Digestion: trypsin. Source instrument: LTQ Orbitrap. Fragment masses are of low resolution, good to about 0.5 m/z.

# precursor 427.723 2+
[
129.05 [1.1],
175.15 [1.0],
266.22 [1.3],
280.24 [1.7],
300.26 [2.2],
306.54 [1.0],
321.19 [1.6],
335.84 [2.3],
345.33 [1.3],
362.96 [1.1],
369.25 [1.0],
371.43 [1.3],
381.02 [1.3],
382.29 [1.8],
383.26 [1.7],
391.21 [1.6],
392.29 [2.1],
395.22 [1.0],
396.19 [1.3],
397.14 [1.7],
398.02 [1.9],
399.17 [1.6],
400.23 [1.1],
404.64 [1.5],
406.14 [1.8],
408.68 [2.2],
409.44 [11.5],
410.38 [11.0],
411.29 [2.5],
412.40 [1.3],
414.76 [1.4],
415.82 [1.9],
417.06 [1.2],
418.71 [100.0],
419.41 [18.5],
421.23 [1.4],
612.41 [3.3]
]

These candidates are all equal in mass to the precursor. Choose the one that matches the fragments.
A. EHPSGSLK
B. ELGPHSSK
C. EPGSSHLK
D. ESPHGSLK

Option: B; peptide: ELGPHSSK.

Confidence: strong, 90%
Peak assignments: 300.26 b3, 418.71 prec-H2O++, 612.41 y6